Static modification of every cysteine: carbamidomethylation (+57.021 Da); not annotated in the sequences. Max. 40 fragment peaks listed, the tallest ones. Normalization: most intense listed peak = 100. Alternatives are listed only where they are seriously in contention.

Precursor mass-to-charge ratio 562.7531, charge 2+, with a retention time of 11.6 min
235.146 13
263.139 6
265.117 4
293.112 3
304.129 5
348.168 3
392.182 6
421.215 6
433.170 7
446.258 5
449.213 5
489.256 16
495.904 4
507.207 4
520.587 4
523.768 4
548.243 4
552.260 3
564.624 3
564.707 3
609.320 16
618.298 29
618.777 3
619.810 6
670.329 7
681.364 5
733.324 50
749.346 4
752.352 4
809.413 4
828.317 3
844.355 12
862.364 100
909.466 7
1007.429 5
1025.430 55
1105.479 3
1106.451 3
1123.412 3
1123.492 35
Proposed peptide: VYEDEGAWR, 99%
Share of listed intensity explained: 64%; Bonds covered: 5 of 8; Protein's organism: Akkermansia muciniphila; Precursor neutral mass: 1123.492 Da; Order taken from the database: G6-R9
Ion assignments: 235.146 -> a2; 263.139 -> b2; 265.117 -> internal YE-CO; 293.112 -> internal YE; 392.182 -> b3; 489.256 -> y4; 507.207 -> b4; 618.298 -> y5; 733.324 -> y6; 844.355 -> y7-H2O; 862.364 -> y7; 1025.430 -> y8

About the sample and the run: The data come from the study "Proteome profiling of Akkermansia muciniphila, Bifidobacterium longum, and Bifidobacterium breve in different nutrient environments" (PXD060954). The sample originates from Akkermansia muciniphila ATCC BAA-835. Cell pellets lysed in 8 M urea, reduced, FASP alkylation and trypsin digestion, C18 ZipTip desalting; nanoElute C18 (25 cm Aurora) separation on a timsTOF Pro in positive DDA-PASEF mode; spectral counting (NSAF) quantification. Experimental condition: strain: ATCC BAA-835; treatment: monoculture; medium: BHI base medium; material: cell pellet; time: 24 h. The enzyme used for digestion was trypsin. MS/MS acquired on timsTOF Pro.